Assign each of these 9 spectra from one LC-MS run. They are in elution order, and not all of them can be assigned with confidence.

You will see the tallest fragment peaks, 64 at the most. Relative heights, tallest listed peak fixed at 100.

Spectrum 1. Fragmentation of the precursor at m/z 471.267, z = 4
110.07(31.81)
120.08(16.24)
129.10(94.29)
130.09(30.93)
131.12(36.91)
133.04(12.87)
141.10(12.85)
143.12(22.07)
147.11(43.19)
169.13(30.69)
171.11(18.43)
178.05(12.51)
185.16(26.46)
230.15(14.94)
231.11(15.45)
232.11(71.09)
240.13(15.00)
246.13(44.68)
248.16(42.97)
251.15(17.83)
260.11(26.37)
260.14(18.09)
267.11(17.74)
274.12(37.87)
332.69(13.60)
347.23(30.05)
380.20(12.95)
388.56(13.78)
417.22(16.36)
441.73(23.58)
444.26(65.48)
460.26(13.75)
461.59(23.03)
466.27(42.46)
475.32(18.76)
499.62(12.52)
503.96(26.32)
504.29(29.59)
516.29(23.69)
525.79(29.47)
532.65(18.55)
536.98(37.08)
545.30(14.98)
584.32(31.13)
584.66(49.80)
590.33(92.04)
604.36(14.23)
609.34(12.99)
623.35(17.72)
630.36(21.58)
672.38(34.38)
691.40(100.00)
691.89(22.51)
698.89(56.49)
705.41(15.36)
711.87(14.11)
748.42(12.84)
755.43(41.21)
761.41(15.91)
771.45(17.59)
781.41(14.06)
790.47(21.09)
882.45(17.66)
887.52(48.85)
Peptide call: LC[Carbamidomethyl]VLHEK[Methyl]TPVSEKVTK - about even or LC[Carbamidomethyl]VLHE[Methyl]KTPVSEKVTK - less likely
Organism: Bos taurus
What each peak is (best match):
147.11: y1 +K
248.16: y2 +T
347.23: y3 +V
475.32: y4 +K
604.36: y5 +E
691.40: y6 +S
790.47: y7 +V
887.52: y8 +P
444.26: y8^2
630.36: y11^2 +EK[Methyl]T
698.89: y12^2 +H
466.27: y12^3
755.43: y13^2 +L
503.96: y13^3
536.98: y14^3 +V
590.33: y15^3 +C[Carbamidomethyl]
274.12: b2 +LC[Carbamidomethyl]
129.10: y1-18
130.09: y1-17
230.15: y2-18
246.13: a2
232.11: int. C[Carbamidomethyl]V-28
251.15: int. LH
260.11: int. C[Carbamidomethyl]V
267.11: int. HE
380.20: int. LHE
110.07: imm. H
133.04: imm. C(cam)
504.29: y13^3 isotope

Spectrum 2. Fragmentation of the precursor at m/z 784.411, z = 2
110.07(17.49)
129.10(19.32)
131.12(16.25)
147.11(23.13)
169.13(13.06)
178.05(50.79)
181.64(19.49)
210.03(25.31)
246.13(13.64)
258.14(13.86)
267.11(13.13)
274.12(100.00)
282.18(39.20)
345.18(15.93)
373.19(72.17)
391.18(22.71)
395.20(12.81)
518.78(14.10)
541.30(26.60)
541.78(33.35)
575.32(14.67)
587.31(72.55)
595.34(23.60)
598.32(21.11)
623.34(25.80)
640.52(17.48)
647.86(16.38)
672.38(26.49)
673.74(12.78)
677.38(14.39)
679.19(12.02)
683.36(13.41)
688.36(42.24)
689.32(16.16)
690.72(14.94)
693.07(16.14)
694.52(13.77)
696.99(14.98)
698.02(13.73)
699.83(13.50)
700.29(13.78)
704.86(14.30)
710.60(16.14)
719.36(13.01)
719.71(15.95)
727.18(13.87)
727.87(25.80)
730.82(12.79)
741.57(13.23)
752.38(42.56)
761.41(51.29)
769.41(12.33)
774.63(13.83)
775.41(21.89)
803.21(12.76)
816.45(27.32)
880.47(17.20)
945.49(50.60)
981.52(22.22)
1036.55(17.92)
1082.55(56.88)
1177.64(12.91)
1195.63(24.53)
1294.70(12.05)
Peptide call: LC[Carbamidomethyl]VLHEKTPVS[Formyl]EK - highly likely
Calculated mass: 1566.8076 Da; Cleavages seen: 10 of 12; Organism: Bos taurus
What each peak is:
147.11: y1 +K
391.18: y3 +S[Formyl]E
587.31: y5 +PV
688.36: y6 +T
816.45: y7 +K
945.49: y8 +E
1082.55: y9 +H
541.78: y9^2
1195.63: y10 +L
598.32: y10^2
1294.70: y11 +V
647.86: y11^2
727.87: y12^2 +C[Carbamidomethyl]
274.12: b2 +LC[Carbamidomethyl]
623.34: b5 +VLH
752.38: b6 +E
880.47: b7 +K
981.52: b8 +T
1177.64: b10 +PV
129.10: y1-18
258.14: y2-18
719.36: y12-17^2
246.13: a2
595.34: a5
775.41: precursor-18^2
267.11: int. HE
110.07: imm. H

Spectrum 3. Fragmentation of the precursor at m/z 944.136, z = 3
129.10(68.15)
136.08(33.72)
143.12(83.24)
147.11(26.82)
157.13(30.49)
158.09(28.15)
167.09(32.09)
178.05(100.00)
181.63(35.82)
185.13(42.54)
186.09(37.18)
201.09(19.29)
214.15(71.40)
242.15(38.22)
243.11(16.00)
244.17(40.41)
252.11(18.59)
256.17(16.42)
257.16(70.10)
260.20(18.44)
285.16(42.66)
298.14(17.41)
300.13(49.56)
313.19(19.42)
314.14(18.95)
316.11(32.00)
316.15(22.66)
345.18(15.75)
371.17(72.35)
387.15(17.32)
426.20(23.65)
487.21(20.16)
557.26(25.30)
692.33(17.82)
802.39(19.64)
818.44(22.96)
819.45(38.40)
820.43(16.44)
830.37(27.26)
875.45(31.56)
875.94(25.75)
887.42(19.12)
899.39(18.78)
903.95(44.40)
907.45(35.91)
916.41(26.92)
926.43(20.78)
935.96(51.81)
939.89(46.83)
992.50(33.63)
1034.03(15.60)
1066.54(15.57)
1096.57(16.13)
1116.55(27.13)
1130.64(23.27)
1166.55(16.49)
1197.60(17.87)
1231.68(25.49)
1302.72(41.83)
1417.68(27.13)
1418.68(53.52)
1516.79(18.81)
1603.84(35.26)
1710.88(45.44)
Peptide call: LAAEDVTFIGPDTH[Carbamidomethyl]AIQAM[Oxidation]GDKIESK - less likely or LAAEDVTFIGPDTHAIQAM[Oxidation]GD[Carbamidomethyl]KIESK - less likely or LAAEDVTFIGPD[Carbamidomethyl]THAIQAM[Oxidation]GDKIESK - less likely
What each peak is (best match):
147.11: y1 +K
907.45: y16^2
935.96: y17^2 +G
992.50: y18^2 +I
1116.55: y20^2 +TF
185.13: b2 +LA
256.17: b3 +A
129.10: y1-18
345.18: y3-18
903.95: y17-64^2
1096.57: b11-18
157.13: a2

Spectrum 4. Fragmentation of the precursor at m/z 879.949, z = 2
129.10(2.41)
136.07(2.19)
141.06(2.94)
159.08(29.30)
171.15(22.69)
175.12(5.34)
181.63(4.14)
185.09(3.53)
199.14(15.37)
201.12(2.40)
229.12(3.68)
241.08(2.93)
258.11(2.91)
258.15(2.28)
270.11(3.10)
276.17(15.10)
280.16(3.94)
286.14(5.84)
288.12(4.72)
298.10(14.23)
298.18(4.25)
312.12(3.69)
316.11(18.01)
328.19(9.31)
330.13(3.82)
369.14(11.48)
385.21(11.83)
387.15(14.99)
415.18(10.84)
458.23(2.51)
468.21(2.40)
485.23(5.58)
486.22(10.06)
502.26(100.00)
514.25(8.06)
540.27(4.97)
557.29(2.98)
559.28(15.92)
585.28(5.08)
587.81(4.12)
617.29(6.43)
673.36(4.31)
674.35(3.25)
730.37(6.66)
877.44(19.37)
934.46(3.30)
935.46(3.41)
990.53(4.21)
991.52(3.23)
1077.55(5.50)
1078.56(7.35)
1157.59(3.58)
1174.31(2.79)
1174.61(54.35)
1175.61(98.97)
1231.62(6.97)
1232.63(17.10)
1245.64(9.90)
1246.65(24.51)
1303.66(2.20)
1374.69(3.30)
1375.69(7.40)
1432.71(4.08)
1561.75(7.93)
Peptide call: VVE[Carbamidomethyl]EAPSIFLDPETR - more likely than not
What each peak is:
175.12: y1 +R
276.17: y2 +T
502.26: y4 +PE
617.29: y5 +D
730.37: y6 +L
877.44: y7 +F
990.53: y8 +I
1077.55: y9 +S
1174.61: y10 +P
587.81: y10^2
1245.64: y11 +A
1374.69: y12 +E
199.14: b2 +VV
385.21: b3 +E[Carbamidomethyl]
514.25: b4 +E
585.28: b5 +A
485.23: y4-17
1157.59: y10-17
171.15: a2
557.29: a5
185.09: int. PS
201.12: int. SI
229.12: int. LD
258.15: int. VE[Carbamidomethyl]-28
280.16: int. PSI-18
286.14: int. VE[Carbamidomethyl]
288.12: int. E[Carbamidomethyl]E-28
298.10: int. E[Carbamidomethyl]E-18
298.18: int. PSI
316.11: int. E[Carbamidomethyl]E
369.14: int. E[Carbamidomethyl]EA-18
387.15: int. E[Carbamidomethyl]EA
415.18: int. VE[Carbamidomethyl]E
673.36: int. PSIFLD
1078.56: y9 isotope

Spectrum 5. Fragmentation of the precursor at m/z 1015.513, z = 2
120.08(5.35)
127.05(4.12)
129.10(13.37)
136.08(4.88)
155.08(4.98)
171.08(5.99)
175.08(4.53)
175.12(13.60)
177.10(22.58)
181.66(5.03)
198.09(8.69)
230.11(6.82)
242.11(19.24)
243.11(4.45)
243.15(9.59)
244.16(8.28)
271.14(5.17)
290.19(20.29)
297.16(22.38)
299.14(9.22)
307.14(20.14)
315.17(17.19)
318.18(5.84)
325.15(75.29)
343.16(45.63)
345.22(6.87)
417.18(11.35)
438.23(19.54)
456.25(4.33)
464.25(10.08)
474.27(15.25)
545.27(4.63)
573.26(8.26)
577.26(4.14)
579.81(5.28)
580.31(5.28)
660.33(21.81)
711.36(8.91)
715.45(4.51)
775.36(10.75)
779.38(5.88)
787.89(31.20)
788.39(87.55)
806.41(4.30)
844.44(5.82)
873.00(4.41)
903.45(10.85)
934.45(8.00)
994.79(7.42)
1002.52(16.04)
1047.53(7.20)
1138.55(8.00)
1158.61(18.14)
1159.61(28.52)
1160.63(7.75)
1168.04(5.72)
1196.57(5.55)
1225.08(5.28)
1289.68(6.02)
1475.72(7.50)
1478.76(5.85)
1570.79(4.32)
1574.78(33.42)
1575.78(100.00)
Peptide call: [Formyl]-VNTIPGFDGVVKDADEAVR - highly likely
Calculated mass: 2029.0116 Da; Cleavages seen: 11 of 18; Organism: Mus musculus
What each peak is:
175.12: y1 +R
345.22: y3 +AV
474.27: y4 +E
660.33: y6 +AD
775.36: y7 +D
903.45: y8 +K
1002.52: y9 +V
1158.61: y11 +GV
579.81: y11^2
1574.78: y15
787.89: y15^2
844.44: y16^2 +I
242.11: b2 +[Formyl]-VN
343.16: b3 +T
456.25: b4 +I
779.38: y15-17^2
325.15: b3-18
438.23: b4-18
315.17: a3
155.08: int. PG
417.18: int. PGFD
573.26: int. PGFDGV
120.08: imm. F
580.31: y11^2 isotope

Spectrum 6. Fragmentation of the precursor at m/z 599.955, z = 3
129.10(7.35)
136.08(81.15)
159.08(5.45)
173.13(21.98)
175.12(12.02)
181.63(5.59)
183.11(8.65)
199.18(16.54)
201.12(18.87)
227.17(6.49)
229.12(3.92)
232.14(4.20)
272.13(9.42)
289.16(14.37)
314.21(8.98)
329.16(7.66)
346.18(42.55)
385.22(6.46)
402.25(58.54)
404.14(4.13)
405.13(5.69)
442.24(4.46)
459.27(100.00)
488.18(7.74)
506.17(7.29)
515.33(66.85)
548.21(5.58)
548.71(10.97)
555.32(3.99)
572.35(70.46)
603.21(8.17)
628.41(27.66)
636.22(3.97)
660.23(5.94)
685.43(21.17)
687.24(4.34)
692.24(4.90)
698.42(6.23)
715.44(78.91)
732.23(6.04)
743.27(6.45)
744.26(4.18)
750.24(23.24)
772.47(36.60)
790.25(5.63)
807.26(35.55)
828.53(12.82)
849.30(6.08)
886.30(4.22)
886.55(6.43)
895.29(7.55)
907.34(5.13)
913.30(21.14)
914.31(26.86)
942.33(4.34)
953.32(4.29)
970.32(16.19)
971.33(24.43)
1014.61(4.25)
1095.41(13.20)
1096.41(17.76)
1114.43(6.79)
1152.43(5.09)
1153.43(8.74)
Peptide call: M[Oxidation]PC[Carbamidomethyl]TE[Carbamidomethyl]DYLSLILNR - about even or M[Oxidation]PC[Carbamidomethyl]TED[Carbamidomethyl]YLSLILNR - less likely
What each peak is (best match):
175.12: y1 +R
289.16: y2 +N
402.25: y3 +L
515.33: y4 +I
628.41: y5 +L
715.44: y6 +S
828.53: y7 +L
405.13: b3 +M[Oxidation]PC[Carbamidomethyl]
506.17: b4 +T
692.24: b5 +E[Carbamidomethyl]
807.26: b6 +D
970.32: b7 +Y
272.13: y2-17
385.22: y3-17
698.42: y6-17
1152.43: b9-18
942.33: a7
173.13: int. LS-28
183.11: int. LS-18
199.18: int. LI-28
201.12: int. LS
227.17: int. LI
314.21: int. LSL
660.23: int. PC[Carbamidomethyl]TE[Carbamidomethyl]D
136.08: imm. Y

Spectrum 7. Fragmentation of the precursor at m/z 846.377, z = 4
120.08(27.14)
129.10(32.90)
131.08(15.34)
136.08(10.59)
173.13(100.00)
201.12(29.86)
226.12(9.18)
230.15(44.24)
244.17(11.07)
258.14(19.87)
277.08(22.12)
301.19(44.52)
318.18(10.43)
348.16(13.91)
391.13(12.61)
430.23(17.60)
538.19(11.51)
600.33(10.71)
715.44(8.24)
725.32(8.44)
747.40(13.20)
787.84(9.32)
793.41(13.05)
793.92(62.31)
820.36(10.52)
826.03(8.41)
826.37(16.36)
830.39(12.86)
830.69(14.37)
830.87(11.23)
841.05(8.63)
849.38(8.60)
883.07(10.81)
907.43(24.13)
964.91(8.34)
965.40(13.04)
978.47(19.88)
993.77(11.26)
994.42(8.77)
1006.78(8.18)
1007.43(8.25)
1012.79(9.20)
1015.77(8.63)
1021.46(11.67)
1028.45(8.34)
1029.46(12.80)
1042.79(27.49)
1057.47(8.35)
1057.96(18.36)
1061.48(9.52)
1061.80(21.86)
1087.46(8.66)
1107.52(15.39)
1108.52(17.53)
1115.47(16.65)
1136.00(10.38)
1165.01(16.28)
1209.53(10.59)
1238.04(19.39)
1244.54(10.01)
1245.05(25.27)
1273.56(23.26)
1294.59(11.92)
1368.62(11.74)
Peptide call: TVM[Oxidation]ENFVAFVDKC[Carbamidomethyl]C[Carbamidomethyl]AADDK[Carboxymethyl]EAC[Carbamidomethyl]FAVEGPK - less likely or TVM[Oxidation]ENFVAFVDK[Carboxymethyl]C[Carbamidomethyl]C[Carbamidomethyl]AADDKEAC[Carbamidomethyl]FAVEGPK - less likely
What each peak is (best match):
244.17: y2 +PK
301.19: y3 +G
430.23: y4 +E
600.33: y6 +AV
747.40: y7 +F
907.43: y8 +C[Carbamidomethyl]
978.47: y9 +A
1107.52: y10 +E
1057.47: y18^2
1238.04: y21^2 +FVD
1273.56: y22^2 +A
849.38: y22^3
201.12: b2 +TV
348.16: b3 +M[Oxidation]
826.03: b21^3
129.10: y1-18
820.36: b7-17
173.13: a2
318.18: int. FVA
391.13: int. M[Oxidation]EN
538.19: int. M[Oxidation]ENF
120.08: imm. F
826.37: b21^3 isotope
1057.96: y18^2 isotope
1108.52: y10 isotope

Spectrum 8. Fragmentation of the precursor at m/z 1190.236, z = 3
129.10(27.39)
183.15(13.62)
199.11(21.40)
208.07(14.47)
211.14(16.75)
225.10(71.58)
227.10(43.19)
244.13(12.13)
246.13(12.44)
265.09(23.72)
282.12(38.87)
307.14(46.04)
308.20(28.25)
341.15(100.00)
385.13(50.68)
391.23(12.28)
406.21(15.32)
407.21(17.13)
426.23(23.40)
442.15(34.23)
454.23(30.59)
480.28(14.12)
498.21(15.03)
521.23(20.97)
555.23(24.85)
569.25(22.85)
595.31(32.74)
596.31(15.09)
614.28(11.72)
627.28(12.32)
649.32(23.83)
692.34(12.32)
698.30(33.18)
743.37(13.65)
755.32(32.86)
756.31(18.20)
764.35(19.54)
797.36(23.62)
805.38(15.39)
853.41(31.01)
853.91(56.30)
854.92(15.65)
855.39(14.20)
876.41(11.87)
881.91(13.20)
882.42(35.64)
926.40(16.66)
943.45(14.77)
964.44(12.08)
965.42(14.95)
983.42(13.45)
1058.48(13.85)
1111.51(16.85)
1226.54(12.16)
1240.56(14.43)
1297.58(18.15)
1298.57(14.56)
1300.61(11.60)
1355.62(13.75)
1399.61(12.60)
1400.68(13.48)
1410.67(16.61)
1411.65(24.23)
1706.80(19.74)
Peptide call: SHC[Carbamidomethyl]IAEVE[Carbamidomethyl]KDAIPENLPPLTADFAEDKDVC[Carbamidomethyl]K - less likely or SHC[Carbamidomethyl]IAEVEKD[Carbamidomethyl]AIPENLPPLTADFAEDKDVC[Carbamidomethyl]K - less likely or SHC[Carbamidomethyl]IAEVEKDAIPE[Carbamidomethyl]NLPPLTADFAEDKDVC[Carbamidomethyl]K - less likely or SHC[Carbamidomethyl]IAEVEK[Carbamidomethyl]DAIPENLPPLTADFAEDKDVC[Carbamidomethyl]K - less likely
What each peak is (best match):
307.14: y2 +C[Carbamidomethyl]K
406.21: y3 +V
521.23: y4 +D
764.35: y6 +DK
964.44: y8 +AE
853.41: y15^2
225.10: b2 +SH
385.13: b3 +C[Carbamidomethyl]
498.21: b4 +I
569.25: b5 +A
698.30: b6 +E
797.36: b7 +V
983.42: b8 +E[Carbamidomethyl]
1111.51: b9 +K
1226.54: b10 +D
1297.58: b11 +A
1410.67: b12 +I
129.10: y1-18
965.42: b8-18
308.20: int. LPP
341.15: int. PEN
454.23: int. IPEN
480.28: int. PPLTA
595.31: int. PPLTAD
853.91: y15^2 isotope

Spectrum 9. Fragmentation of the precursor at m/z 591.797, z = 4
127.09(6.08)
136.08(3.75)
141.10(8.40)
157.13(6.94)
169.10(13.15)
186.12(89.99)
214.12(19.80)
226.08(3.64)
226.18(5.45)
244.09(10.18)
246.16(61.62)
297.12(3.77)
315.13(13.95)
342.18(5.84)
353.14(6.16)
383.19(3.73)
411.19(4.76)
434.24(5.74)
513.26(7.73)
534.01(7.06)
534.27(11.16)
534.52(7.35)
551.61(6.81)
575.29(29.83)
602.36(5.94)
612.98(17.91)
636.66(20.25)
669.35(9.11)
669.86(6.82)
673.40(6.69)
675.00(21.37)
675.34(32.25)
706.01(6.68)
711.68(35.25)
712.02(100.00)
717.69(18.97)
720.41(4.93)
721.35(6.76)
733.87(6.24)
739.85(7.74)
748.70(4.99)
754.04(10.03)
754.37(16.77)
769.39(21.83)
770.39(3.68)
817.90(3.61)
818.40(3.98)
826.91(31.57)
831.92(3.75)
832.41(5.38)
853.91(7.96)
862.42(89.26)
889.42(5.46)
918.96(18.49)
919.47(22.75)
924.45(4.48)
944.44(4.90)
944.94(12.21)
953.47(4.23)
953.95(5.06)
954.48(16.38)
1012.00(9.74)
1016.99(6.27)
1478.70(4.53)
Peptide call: NVQDAIADAEQRGEH[Carbamidomethyl]ALKDAR - highly likely
Calculated mass: 2363.1578 Da; Cleavages seen: 13 of 20; Organism: Homo sapiens
What each peak is:
246.16: y2 +AR
602.36: y5 +LKD
673.40: y6 +A
434.24: y7^2 +H[Carbamidomethyl]
669.35: y11^2
733.87: y12^2 +E
769.39: y13^2 +A
513.26: y13^3
826.91: y14^2 +D
551.61: y14^3
862.42: y15^2 +A
575.29: y15^3
918.96: y16^2 +I
612.98: y16^3
954.48: y17^2 +A
636.66: y17^3
1012.00: y18^2 +D
675.00: y18^3
717.69: y19^3 +Q
214.12: b2 +NV
342.18: b3 +Q
817.90: y14-18^2
853.91: y15-17^2
186.12: a2
244.09: int. QD
315.13: int. QDA
675.34: y18^3 isotope
818.40: y14-18^2 isotope
919.47: y16^2 isotope

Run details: The sample derives from Mus musculus. Sample details: material: keratinocytes; genotype: Cre-inducible TurboID-MAP3K1 transgenic. Protease: trypsin. The measurements used Orbitrap Eclipse as the mass spectrometer and HCD for fragmentation.